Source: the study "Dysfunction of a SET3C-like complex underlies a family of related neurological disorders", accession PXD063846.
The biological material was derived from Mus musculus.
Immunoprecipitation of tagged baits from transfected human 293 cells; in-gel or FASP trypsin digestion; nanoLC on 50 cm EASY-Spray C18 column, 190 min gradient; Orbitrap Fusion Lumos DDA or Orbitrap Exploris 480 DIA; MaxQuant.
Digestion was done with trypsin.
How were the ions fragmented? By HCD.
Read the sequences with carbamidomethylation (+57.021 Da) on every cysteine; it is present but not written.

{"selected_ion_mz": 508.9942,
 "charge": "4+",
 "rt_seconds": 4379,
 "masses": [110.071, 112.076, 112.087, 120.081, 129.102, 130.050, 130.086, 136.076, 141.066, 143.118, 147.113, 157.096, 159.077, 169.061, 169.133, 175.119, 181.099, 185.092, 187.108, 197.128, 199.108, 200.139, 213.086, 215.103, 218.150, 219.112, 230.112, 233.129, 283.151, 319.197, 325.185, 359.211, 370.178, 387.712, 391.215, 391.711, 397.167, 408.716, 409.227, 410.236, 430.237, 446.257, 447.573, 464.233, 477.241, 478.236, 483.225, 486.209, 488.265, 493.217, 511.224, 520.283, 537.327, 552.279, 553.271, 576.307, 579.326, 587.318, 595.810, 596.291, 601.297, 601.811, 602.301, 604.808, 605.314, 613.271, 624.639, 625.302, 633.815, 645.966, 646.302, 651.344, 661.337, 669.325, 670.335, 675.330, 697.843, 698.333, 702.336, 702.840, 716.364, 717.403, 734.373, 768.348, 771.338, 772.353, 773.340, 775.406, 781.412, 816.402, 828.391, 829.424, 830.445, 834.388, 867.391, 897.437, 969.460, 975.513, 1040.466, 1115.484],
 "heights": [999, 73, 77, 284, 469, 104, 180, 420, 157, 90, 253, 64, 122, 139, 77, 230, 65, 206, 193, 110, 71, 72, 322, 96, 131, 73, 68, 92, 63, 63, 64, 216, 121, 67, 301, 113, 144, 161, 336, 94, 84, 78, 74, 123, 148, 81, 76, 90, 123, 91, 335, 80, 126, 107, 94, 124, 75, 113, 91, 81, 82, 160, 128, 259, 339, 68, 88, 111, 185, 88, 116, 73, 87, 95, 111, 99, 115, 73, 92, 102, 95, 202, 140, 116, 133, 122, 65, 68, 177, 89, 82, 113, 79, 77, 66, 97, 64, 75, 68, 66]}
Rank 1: PDVGNFHYGAGHPM(+15.99)KPHR
Match probability: 98%
Could also be: none found
Error: -0.4 ppm
Explained intensity: 37%
Cleavages seen: 12 of 17
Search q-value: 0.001
Organism: Mus musculus
Precursor neutral mass: 2031.948 Da
Specificity: one end was not made by the enzyme
Residues whose order the peaks leave open: V3-N5, G9-A10, P13-M14, P16-H17
Assignments: y1+ = 175.119; y3+ = 409.227; y4+ = 537.327; y6+ = 781.412; y6++ = 391.215; y8+ = 975.513; y10++ = 552.279; y11++ = 633.815; y12++ = 702.336; y17+++ = 645.966; b2+ = 213.086; b5+ = 483.225; b11+ = 1115.484; y6-CH4SO++ = 359.211; y10-CH4SO++ = 520.283; y11-CH4SO++ = 601.811; y11-NH3++ = 625.302; b6-NH3+ = 613.271; b10-H2O+ = 1040.466; a2+ = 185.092; immonium H = 110.071; immonium R-NH3 = 112.087; immonium F = 120.081; immonium Y = 136.076; y17+++ iso1 = 646.302; y12++ iso1 = 702.840